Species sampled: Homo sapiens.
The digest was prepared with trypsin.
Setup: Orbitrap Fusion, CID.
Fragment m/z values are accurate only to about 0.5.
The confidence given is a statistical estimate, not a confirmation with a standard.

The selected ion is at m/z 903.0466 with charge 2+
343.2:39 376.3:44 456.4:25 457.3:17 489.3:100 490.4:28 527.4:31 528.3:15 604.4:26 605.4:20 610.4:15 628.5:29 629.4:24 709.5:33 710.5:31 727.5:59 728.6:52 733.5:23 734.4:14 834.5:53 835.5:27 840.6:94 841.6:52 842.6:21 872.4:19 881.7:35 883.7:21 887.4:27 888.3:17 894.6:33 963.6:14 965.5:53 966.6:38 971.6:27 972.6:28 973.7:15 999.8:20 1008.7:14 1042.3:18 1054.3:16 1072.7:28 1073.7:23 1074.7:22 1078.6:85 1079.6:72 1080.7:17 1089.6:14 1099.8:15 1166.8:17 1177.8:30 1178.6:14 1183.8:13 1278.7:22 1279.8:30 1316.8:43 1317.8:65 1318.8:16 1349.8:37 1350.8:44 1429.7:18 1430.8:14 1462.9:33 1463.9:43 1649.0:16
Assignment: [TMT6plex]-IIATVLMTEDIK[TMT6plex]
Match probability: 99%
Chemical formula: C76[13C]8H147N15[15N]2O23S | Monoisotopic mass: 1804.0786 Da | Error: +0.1 ppm | Protein match: Eukaryotic translation initiation factor 4 gamma 1 (EIF4G1, Q04637) | Taxon: Homo sapiens | Observed mass: 1804.079 Da | Order not fixed by the main ion series: none
Fragment matches:
b1 343.2
y1 376.3
b2 456.4
y2 489.3
y2 isotope 490.4
b3 527.4
y3 604.4
b4-H2O 610.4
b4 628.5
b5-H2O 709.5
b5 727.5
y4 733.5
y4 isotope 734.4
y5 834.5
y5 isotope 835.5
b6 840.6
b6 isotope 841.6
y6 965.5
y6 isotope 966.6
b7 971.6
b8 1072.7
b8 isotope 1073.7
y7 1078.6
y7 isotope 1079.6
y8 1177.8
y8 isotope 1178.6
b9-H2O 1183.8
y9 1278.7
b10 1316.8
y10 1349.8
b11 1429.7
b11 isotope 1430.8
y11 1462.9